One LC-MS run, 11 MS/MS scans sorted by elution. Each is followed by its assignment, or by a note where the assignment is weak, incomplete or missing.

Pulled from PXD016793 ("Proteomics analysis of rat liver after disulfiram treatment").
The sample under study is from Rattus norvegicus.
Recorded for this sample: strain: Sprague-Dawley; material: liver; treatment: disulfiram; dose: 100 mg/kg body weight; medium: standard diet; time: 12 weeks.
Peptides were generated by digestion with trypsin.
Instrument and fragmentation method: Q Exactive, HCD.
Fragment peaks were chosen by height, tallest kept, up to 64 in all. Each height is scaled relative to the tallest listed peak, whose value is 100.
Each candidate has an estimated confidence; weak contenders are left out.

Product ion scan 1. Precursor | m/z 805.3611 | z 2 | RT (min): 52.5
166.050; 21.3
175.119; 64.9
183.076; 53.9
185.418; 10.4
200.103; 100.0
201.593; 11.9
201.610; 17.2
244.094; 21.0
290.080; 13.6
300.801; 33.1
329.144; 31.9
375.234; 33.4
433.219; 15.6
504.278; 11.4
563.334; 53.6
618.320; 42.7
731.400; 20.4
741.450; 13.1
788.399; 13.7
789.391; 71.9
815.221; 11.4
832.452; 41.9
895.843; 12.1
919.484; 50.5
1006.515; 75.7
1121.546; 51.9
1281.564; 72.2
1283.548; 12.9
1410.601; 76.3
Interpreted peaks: y1+ 175.12, b2-NH3+ 183.08, b2+ 200.10, int NE 244.09, int EC(cam) 290.08, b3+ 329.14, y3+ 375.23, y4+ 504.28, y5+ 618.32, y6+ 731.40, y7+ 832.45, y8+ 919.48, y9+ 1006.52, y10+ 1121.55, y11+ 1281.56, y12+ 1410.60
Ranking:
- AQEC(cam)DSSTLNESIR (0.99)
Molecular formula: C62H104N20O28S
Source protein: Protein YIPF6 (Yipf6, Q4QQU5)
Protein's organism: Rattus norvegicus
Neutral mass: 1608.708 Da

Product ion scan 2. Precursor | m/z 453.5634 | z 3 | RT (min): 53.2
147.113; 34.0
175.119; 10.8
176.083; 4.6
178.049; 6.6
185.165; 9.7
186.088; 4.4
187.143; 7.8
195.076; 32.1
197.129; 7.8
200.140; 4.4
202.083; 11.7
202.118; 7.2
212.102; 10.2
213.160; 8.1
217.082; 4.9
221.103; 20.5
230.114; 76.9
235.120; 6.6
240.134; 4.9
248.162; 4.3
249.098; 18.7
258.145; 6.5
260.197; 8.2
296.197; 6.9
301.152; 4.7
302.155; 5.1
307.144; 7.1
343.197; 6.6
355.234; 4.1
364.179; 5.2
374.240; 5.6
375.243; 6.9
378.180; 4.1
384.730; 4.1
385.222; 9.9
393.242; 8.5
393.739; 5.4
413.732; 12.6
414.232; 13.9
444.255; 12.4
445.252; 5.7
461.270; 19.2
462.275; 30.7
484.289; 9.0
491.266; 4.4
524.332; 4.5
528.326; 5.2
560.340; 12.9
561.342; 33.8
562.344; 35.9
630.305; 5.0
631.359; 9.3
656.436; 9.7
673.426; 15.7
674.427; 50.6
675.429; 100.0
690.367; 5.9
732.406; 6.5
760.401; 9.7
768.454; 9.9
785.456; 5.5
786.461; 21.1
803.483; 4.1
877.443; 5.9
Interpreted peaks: y1+ 147.11, b3-H2O+ 240.13, b3+ 258.15, y2+ 307.14, y3+ 378.18, y4+ 491.27, y12++ 630.31, y8+ 877.44
Ranking:
- VGTSHGITDLAC(cam)K (0.90)
Molecular formula: C56H95N17O20S
Source protein: RCG21708, isoform CRA_a (Mettl27, A6J0G7)
Protein's organism: Rattus norvegicus
Neutral mass: 1357.668 Da
Probably co-isolated: RLDVFEK (2+), giving b3+ 385.22, b4+ 484.29, b5+ 631.36, b6+ 760.40

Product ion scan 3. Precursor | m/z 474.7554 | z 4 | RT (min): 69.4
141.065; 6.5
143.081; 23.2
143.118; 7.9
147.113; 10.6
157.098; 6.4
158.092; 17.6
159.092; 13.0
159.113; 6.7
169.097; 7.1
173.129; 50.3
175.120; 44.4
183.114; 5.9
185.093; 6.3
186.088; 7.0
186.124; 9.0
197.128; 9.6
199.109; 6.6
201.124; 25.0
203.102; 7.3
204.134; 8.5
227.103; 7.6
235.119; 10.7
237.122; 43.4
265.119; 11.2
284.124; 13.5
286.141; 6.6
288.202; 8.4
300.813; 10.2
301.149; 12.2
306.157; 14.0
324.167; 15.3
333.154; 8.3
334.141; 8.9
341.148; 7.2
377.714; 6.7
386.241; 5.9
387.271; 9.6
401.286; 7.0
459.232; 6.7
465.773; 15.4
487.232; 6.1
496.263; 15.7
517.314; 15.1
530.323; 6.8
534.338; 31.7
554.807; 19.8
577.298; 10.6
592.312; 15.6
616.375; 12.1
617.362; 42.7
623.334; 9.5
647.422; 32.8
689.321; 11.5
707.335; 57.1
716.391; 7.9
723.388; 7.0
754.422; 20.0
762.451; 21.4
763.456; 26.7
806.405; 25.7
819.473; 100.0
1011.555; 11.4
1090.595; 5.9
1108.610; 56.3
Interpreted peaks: y1-NH3+ 158.09, a2+ 173.13, y1+ 175.12, b2-H2O+ 183.11, b2+ 201.12, y2+ 288.20, int SVH-H2O 306.16, int SVH 324.17, y6++ 377.71, y3+ 401.29, int YSVH 487.23, y4+ 530.32, y10++ 554.81, y5+ 617.36, y11++ 623.33, y13++ 716.39, y6+ 754.42, y9+ 1011.56, y10-H2O+ 1090.60, y10+ 1108.61
Ranking:
- VTTYSVHPGTVHSELIR (0.99)
Molecular formula: C84H134N24O26
Neutral mass: 1894.992 Da
Probably co-isolated: KGDIFLVR (2+), giving b2+ 186.12, b3+ 301.15, y3+ 387.27, y4+ 534.34, y5+ 647.42, y6+ 762.45, y7+ 819.47

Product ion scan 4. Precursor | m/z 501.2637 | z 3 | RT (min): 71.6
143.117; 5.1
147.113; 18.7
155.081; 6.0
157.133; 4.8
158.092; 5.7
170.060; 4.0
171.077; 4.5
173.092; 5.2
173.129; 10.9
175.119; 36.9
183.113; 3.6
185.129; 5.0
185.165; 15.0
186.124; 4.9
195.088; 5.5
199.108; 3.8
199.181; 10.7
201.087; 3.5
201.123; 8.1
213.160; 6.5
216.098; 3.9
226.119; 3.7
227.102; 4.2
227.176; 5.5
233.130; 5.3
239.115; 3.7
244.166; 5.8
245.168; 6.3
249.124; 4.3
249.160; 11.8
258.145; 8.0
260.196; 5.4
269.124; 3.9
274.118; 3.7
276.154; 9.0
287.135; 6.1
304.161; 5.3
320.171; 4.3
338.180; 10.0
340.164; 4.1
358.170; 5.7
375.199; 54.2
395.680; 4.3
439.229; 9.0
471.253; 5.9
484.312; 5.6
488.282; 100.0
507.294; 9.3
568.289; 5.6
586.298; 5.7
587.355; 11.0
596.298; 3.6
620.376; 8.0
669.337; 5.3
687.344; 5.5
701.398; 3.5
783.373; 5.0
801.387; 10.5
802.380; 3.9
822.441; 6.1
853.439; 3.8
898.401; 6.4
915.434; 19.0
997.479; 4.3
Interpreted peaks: int IA-CO 157.13, y1-NH3+ 158.09, int AE-CO 173.09, a2+ 173.13, y1+ 175.12, b2-H2O+ 183.11, int IA 185.13, int VI-CO 185.17, int AE 201.09, b2+ 201.12, int VI 213.16, int TN 216.10, int HT 239.12, int TF 249.12, y2-NH3+ 287.14, y2+ 304.16, b3-H2O+ 320.17, b3+ 338.18, y3-NH3+ 358.17, y3+ 375.20, b4+ 439.23, y4-NH3+ 471.25, y4+ 488.28, b5-H2O+ 568.29, b5+ 586.30, y5+ 587.36, b6-H2O+ 669.34, b6+ 687.34, y6+ 701.40, b7-H2O+ 783.37, b7+ 801.39, b8-NH3+ 898.40, b8+ 915.43, b9-NH3+ 997.48
Ranking:
- SLHTFTNNVIAER (0.99)
Molecular formula: C65H104N20O21
Source protein: Cytochrome P450 4V2 (Cyp4v2, A2RRT9)
Protein's organism: Rattus norvegicus
Neutral mass: 1500.769 Da

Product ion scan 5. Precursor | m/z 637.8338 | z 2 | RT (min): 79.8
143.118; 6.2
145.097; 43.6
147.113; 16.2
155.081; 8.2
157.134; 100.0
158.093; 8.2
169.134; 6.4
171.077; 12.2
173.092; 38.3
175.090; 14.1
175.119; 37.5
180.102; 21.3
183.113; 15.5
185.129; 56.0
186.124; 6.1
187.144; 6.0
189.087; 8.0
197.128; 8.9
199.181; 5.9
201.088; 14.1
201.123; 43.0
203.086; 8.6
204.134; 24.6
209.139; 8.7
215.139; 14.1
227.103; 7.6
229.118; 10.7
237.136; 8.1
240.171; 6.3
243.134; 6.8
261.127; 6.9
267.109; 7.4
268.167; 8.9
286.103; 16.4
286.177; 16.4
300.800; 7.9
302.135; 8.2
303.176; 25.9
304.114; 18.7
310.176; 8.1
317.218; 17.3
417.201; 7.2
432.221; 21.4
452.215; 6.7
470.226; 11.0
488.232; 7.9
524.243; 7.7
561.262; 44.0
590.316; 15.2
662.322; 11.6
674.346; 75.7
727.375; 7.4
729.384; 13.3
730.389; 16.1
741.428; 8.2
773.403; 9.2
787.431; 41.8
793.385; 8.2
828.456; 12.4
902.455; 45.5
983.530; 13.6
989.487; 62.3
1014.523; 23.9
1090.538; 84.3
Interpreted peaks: a2+ 157.13, y1-NH3+ 158.09, int TS-H2O 171.08, y1+ 175.12, b2+ 185.13, int LT-CO 187.14, int TS 189.09, int LT-H2O 197.13, int DI-CO 201.12, int LT 215.14, int DI 229.12, int LE 243.13, b3-H2O+ 268.17, int TSD-H2O 286.10, b3+ 286.18, y2+ 303.18, int TSD 304.11, int LTSD 417.20, y3+ 432.22, b5-H2O+ 470.23, b5+ 488.23, y4+ 561.26, y5+ 674.35, y6+ 787.43, y7+ 902.46, y8+ 989.49, y9+ 1090.54
Ranking:
- ALTSDILEEQR (0.99)
Molecular formula: C53H91N15O21
Neutral mass: 1273.653 Da

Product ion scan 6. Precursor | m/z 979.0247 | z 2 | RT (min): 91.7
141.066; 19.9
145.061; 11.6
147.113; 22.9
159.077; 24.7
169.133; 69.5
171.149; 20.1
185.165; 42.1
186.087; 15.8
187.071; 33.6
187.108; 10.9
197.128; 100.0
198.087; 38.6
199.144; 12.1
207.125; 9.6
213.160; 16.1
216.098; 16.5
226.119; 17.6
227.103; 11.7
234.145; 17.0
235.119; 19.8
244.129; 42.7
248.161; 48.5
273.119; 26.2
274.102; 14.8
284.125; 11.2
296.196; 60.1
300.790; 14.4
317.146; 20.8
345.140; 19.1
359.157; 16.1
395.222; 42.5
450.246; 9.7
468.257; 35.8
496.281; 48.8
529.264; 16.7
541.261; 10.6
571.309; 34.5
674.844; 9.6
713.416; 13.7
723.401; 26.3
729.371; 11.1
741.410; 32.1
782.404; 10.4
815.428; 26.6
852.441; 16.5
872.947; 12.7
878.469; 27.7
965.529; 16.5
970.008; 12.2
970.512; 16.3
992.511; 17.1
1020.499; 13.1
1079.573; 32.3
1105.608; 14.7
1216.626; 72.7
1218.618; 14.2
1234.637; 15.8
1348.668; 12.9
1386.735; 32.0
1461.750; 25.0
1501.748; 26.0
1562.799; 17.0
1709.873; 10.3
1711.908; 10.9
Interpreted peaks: y1+ 147.11, a2+ 185.17, b2+ 213.16, int DK 244.13, y2+ 248.16, int DKD 359.16, y3+ 395.22, y4+ 496.28, b5+ 571.31, b12++ 674.84, a7+ 713.42, y6+ 723.40, b7+ 741.41, y14++ 815.43, y7+ 852.44, y15++ 872.95, b8+ 878.47, y8+ 965.53, prec-H2O++ 970.01, prec-NH3++ 970.51, b9+ 992.51, y9+ 1079.57, b10+ 1105.61, y10+ 1216.63, b11+ 1234.64, b12+ 1348.67, y12+ 1386.74, b13+ 1461.75, y13+ 1501.75, b14+ 1562.80, b15+ 1709.87
Ranking:
- VIDKDGIHNLENITFTK (0.99)
Molecular formula: C87H141N23O28
Source protein: Proteasome subunit beta type-2 (Psmb2, P40307)
Protein's organism: Rattus norvegicus
Neutral mass: 1956.035 Da

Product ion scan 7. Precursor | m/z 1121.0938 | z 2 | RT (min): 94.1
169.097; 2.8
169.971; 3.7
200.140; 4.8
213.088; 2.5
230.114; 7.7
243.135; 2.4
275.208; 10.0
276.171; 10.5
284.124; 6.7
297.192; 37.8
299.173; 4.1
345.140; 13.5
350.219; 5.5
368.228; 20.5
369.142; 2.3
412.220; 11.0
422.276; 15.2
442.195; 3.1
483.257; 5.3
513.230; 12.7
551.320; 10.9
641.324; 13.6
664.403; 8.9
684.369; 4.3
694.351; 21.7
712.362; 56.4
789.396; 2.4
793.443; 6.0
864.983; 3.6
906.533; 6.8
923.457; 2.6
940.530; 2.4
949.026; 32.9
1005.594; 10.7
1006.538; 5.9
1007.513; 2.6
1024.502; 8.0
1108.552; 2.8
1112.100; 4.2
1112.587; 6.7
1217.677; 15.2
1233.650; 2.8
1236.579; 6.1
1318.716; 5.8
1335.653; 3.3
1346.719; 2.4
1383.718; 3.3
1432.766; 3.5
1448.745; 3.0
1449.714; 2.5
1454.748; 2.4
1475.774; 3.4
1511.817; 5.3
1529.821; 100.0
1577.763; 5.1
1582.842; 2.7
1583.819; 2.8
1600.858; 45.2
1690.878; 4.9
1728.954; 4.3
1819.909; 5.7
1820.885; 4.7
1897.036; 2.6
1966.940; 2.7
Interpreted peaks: int PA 169.10, int AK 200.14, b2-NH3+ 213.09, b2+ 230.11, int LE 243.14, y2+ 275.21, int FK 276.17, int DPA 284.12, int PAK 297.19, b3+ 345.14, int PAKA 368.23, int DPAK 412.22, y3+ 422.28, b4+ 442.20, b5+ 513.23, y4+ 551.32, b6+ 641.32, y5+ 664.40, a7+ 684.37, b7-H2O+ 694.35, b7+ 712.36, b15++ 789.40, y6+ 793.44, y15++ 864.98, y7+ 906.53, b9+ 923.46, y17++ 949.03, y8+ 1005.59, y18++ 1006.54, b10+ 1024.50, prec-NH3++ 1112.59, y10+ 1217.68, b12+ 1236.58, y11+ 1318.72, b13+ 1335.65, y12+ 1432.77, b14+ 1448.75, y13-H2O+ 1511.82, y13+ 1529.82, b15+ 1577.76, y14-H2O+ 1582.84, y14-NH3+ 1583.82, y14+ 1600.86, b16+ 1690.88, y15+ 1728.95, b17+ 1819.91, y17+ 1897.04
Ranking:
- TQDPAKAPNTPDVLEIEFKK (0.99)
Molecular formula: C100H161N25O33
Source protein: Argininosuccinate synthase (Ass1, P09034)
Protein's organism: Rattus norvegicus
Neutral mass: 2240.173 Da

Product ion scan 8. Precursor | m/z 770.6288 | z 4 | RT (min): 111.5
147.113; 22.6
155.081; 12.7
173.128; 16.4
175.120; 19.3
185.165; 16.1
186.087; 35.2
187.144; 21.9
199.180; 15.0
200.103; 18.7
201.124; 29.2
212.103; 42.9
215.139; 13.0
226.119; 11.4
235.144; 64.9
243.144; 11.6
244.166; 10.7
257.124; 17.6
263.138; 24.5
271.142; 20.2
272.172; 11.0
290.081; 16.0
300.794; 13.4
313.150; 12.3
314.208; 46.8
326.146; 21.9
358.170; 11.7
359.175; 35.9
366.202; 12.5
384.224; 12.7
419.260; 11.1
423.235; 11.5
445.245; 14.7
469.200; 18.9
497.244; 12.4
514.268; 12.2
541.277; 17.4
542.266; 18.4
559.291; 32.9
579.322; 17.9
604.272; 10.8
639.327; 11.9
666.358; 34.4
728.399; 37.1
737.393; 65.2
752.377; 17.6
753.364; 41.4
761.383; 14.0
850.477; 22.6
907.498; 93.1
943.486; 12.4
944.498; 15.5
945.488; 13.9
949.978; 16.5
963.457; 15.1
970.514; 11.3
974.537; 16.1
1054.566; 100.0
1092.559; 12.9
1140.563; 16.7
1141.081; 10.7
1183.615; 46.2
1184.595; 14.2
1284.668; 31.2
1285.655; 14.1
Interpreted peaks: y1+ 147.11, a2+ 235.14, b2+ 263.14, y4+ 419.26, y7+ 728.40, y17++ 949.98, y9+ 970.51
Ranking:
- YVEC(cam)FTGPNIMAMHTMLINKPPDSGKK (0.60)
Neutral mass: 3078.486 Da
Probably co-isolated: ANATEFGLASGVFTR (2+), giving y1+ 175.12, b2+ 186.09, b3+ 257.12, b4+ 358.17, y3+ 423.24, y5+ 579.32, y6+ 666.36, y7+ 737.39, y8+ 850.48, y9+ 907.50, y10+ 1054.57

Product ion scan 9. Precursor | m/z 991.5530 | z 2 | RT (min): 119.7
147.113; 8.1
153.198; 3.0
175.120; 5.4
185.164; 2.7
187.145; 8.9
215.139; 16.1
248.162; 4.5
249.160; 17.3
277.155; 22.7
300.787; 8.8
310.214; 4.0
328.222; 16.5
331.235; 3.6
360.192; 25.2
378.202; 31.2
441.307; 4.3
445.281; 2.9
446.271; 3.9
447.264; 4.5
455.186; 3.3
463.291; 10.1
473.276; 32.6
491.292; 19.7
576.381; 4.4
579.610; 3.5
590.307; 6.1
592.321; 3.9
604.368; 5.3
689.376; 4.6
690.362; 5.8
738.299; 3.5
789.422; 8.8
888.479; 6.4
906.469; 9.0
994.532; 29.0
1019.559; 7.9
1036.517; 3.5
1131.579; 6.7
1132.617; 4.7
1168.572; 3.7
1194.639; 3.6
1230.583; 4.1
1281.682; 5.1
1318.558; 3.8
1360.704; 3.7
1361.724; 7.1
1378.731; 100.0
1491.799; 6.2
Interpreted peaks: y1+ 147.11, int IT-CO 187.15, int IT 215.14, y2+ 248.16, a2+ 249.16, b2+ 277.16, int ITL-H2O 310.21, int ITL 328.22, b3-H2O+ 360.19, b3+ 378.20, int ITLL 441.31, a4+ 463.29, b4-H2O+ 473.28, b4+ 491.29, y5+ 590.31, b5+ 604.37, y6+ 689.38, y9+ 994.53, y11+ 1194.64, y12+ 1281.68, y13-H2O+ 1360.70, y13-NH3+ 1361.72, y13+ 1378.73, y14+ 1491.80
Ranking:
- YITLLPSSLPHAVVQDTK (0.99)
Molecular formula: C91H148N22O27
Neutral mass: 1981.091 Da

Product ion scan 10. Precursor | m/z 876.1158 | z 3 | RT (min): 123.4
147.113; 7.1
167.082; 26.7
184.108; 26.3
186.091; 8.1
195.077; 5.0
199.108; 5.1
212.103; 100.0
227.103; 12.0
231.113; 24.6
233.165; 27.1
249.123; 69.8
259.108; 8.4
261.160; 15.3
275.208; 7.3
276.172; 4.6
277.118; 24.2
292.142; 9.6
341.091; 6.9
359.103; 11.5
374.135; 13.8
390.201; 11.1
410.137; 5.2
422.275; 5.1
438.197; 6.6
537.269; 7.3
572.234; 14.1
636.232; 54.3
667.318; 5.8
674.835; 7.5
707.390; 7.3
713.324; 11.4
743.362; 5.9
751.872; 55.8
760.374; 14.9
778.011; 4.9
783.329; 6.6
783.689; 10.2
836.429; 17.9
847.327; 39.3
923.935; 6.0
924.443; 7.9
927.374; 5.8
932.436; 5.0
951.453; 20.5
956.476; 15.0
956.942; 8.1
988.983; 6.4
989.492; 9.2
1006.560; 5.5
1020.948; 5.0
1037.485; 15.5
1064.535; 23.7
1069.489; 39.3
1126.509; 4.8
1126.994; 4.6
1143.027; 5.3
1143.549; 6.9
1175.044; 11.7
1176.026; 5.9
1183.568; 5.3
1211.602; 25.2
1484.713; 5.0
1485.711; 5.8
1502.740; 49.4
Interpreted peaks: a2+ 233.17, b2+ 261.16, b4+ 537.27, y6-NH3+ 743.36, y6+ 760.37, y16-NH3++ 923.94, y16-NH3++ 13C 924.44, y16++ 932.44, y17++ 988.98, y17++ 13C 989.49
Ranking:
- FIFELIQNADTYSKPVPHQHEL (0.60)
Neutral mass: 2625.326 Da
Probably co-isolated: EFPNPEM(ox)FDPGHFLDENGNFKK (3+), giving y1+ 147.11, y2+ 275.21, b2+ 277.12, y3+ 422.28, y8+ 951.45, y9+ 1064.54, y10+ 1211.60, y13+ 1502.74

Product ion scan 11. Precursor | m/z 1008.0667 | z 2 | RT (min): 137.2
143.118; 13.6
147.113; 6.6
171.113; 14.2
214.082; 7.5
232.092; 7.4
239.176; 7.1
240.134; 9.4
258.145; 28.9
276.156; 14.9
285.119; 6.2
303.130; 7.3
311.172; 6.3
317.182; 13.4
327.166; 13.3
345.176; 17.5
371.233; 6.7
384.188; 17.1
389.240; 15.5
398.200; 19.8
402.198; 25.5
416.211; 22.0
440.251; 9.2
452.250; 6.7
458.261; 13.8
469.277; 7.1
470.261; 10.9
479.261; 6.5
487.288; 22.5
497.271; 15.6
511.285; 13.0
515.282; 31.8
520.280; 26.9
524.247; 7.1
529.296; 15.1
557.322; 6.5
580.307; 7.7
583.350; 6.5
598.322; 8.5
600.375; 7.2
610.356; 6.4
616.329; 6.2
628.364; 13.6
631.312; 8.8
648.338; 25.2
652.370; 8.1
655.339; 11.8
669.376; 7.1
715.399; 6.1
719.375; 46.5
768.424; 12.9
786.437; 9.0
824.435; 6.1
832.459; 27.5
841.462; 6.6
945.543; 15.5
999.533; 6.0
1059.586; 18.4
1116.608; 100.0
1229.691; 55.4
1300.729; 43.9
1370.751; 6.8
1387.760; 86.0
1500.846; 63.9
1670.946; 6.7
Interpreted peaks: a2+ 143.12, y1+ 147.11, b2+ 171.11, int SSG-H2O 214.08, int SSG 232.09, b3-H2O+ 240.13, b3+ 258.15, y2+ 276.16, a4+ 317.18, b4-H2O+ 327.17, b4+ 345.18, b5-H2O+ 384.19, y3+ 389.24, b5+ 402.20, a6+ 487.29, b6-H2O+ 497.27, b6+ 515.28, y4+ 520.28, a7+ 600.38, b7-H2O+ 610.36, b7+ 628.36, y5-NH3+ 631.31, y5+ 648.34, b8+ 715.40, y6+ 719.38, b9-H2O+ 768.42, b9+ 786.44, y7+ 832.46, y8+ 945.54, y9+ 1059.59, y10+ 1116.61, y11+ 1229.69, y12+ 1300.73, y13+ 1387.76, y14+ 1500.85, y16+ 1670.95
Ranking:
- AVSSGILSALGNLLAQMIEK (0.99)
Molecular formula: C88H155N23O28S
Neutral mass: 2014.119 Da